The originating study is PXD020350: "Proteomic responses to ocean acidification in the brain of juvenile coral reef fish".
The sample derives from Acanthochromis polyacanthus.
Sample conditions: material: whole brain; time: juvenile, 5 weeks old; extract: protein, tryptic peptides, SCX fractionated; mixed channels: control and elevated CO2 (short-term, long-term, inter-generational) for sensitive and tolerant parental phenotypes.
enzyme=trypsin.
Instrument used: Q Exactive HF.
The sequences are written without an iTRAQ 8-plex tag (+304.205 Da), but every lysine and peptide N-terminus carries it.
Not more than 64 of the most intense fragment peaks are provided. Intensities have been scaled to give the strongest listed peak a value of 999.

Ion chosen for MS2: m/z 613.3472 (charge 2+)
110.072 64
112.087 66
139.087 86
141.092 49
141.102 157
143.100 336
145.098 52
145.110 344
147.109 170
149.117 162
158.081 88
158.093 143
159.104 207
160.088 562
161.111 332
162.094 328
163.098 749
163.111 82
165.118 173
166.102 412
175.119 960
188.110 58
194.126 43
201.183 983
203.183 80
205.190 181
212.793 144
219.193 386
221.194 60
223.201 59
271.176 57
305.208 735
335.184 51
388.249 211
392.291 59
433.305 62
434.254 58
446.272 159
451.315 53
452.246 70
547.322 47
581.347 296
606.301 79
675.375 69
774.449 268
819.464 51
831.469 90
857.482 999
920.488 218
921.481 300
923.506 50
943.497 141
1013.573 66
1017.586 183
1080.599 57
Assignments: y1 (175.12), b6-NH3 (921.48), parent-CH4SO++ (581.35), y7 (774.45), b6-H2O (920.49), y4 (446.27), y1-NH3 (158.09), b1 (452.25), y6 (675.38), immonium R-NH3 (112.09), y2-NH3 (271.18), y5 (547.32)
Possible sequences:
* M[Oxidation]VQTGTLR (confidence 99%)
Modifications: oxidation on M1; Monoisotopic mass: 1224.6803 Da; Precursor error: -0.4 ppm; Bonds covered: 5 of 7; Taxon: Acanthochromis polyacanthus